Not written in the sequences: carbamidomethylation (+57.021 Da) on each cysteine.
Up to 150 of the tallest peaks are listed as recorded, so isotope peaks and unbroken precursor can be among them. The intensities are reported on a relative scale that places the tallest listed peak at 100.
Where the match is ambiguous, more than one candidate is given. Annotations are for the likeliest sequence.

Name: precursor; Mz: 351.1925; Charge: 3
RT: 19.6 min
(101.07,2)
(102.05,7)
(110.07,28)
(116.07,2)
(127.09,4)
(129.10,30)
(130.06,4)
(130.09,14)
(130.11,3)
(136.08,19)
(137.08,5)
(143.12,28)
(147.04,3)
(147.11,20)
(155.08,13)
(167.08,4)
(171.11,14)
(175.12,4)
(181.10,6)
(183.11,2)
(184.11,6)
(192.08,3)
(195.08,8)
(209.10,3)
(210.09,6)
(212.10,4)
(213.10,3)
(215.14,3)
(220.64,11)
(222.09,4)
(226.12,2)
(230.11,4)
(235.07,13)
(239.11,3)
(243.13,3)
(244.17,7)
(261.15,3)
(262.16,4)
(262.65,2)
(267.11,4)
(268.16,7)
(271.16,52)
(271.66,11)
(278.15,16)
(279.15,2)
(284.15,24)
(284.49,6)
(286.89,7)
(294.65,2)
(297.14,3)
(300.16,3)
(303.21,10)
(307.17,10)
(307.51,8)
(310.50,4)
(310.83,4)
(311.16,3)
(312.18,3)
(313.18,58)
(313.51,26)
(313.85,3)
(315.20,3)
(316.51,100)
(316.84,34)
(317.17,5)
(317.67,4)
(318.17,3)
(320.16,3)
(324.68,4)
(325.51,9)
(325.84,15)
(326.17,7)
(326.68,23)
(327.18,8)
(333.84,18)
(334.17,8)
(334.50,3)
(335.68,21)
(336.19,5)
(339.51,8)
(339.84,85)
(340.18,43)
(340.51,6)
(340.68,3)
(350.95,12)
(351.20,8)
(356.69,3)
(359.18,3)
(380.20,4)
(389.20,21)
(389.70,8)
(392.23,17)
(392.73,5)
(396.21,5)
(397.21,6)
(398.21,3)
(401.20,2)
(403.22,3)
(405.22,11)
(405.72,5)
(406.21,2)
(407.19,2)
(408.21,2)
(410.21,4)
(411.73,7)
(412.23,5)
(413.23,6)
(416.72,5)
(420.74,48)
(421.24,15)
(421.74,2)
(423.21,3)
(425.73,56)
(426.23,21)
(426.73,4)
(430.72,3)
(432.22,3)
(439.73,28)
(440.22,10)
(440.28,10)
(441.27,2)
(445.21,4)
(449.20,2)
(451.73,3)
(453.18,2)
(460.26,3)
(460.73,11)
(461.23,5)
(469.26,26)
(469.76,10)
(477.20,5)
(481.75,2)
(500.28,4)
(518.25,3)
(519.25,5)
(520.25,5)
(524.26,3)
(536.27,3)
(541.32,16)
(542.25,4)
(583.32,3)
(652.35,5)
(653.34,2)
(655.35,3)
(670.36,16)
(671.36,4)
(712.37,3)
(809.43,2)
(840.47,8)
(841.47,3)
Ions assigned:
y1 +K	147.11
y2 +R	303.21
y3++ +H	220.64
y4 +T	541.32
y4++	271.16
y5 +E	670.36
y5++	335.68
y6++ +L	392.23
y7 +G	840.47
y7++	420.74
y8++ +P	469.26
y8+++	313.18
b2 +NP	212.10
y1-H2O	129.10
y1-NH3	130.09
y4-H2O++	262.16
y4-NH3++	262.65
y5-H2O	652.35
y5-NH3	653.34
y5-H2O++	326.68
y7-H2O++	411.73
y7-NH3++	412.23
y8-H2O++	460.26
b2-NH3	195.08
a2	184.11
internal PGL	268.16
internal GLE	300.16
internal PGLE	397.21
internal GLET	401.20
internal ETHR	524.26
Imm-E	102.05
Imm-H	110.07
y1-H2O iso1	130.11
y4++ iso1	271.66
y8+++ iso1	313.51
y8+++ iso2	313.85
y5-H2O++ iso1	327.18
y5++ iso1	336.19
y6++ iso1	392.73
internal PGLE iso1	398.21
y7++ iso1	421.24
y7++ iso2	421.74
y8++ iso1	469.76
y5 iso1	671.36
y7 iso1	841.47
Proposed sequence: NPGLETHRK
Match confidence: 99%
Elemental formula: C44H74N16O14 | Protein: Aprataxin (APTX, Q7Z2E3) | Measured neutral mass: 1050.556 Da | Residues whose order the peaks leave open: none

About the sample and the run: Material from Homo sapiens was analysed. Experimental condition: material: colorectal tissue, microdissected cells (FFPE); clinical group: normal mucosa. Enzyme: trypsin. Fragmentation method: HCD.